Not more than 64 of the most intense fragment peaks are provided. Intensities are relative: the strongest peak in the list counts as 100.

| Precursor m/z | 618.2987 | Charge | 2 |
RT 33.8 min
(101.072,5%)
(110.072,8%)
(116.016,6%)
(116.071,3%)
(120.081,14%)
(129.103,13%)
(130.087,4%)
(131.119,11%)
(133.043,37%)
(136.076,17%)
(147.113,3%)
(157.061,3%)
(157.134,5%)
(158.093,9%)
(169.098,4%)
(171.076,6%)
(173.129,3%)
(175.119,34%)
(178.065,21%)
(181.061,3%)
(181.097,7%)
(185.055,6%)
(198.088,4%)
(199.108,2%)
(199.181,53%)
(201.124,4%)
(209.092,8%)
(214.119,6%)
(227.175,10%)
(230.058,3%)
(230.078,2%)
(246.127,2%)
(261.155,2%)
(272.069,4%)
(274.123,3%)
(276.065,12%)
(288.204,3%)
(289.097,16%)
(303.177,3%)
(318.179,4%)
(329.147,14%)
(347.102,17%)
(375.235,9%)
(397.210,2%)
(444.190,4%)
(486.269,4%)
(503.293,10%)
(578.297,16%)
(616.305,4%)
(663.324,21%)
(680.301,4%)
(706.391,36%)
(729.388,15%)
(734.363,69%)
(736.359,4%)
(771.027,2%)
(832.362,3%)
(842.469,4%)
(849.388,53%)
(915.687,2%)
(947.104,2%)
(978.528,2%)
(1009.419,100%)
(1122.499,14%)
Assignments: 175.119 (y1 +R), 288.204 (y2 +L), 375.235 (y3 +S), 503.293 (y4 +Q), 663.324 (y5 +C[Carbamidomethyl]), 734.363 (y6 +A), 849.388 (y7 +D), 1009.419 (y8 +C[Carbamidomethyl]), 1122.499 (y9 +L), 227.175 (b2 +IL), 158.093 (y1-NH3), 486.269 (y4-NH3), 832.362 (y7-NH3), 199.181 (a2), 173.129 (SL-CO internal), 201.124 (SL internal), 246.127 (LC[Carbamidomethyl]-CO internal), 274.123 (LC[Carbamidomethyl] internal), 276.065 (C[Carbamidomethyl]D internal), 289.097 (C[Carbamidomethyl]Q internal), 347.102 (C[Carbamidomethyl]DA internal), 101.072 (imm. Q), 133.043 (imm. C(cam))
Matches:
1. ILC[Carbamidomethyl]DAC[Carbamidomethyl]QSLR	very strong, 99%
Modifications: carbamidomethylation on C3 and carbamidomethylation on C6; Theoretical neutral mass: 1234.5798 Da; Intensity explained: 63%; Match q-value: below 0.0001; From protein: Polysaccharide biosynthesis protein CapD-like domain-containing protein (HMPREF9195_01927, A0AA87NP98); Protein positions: 486-495; Neutral mass: 1234.583 Da; Order taken from the database: none

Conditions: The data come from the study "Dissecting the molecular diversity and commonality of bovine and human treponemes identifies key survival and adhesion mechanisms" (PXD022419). The protease here was trypsin. The experiment used Q Exactive as its mass spectrometer.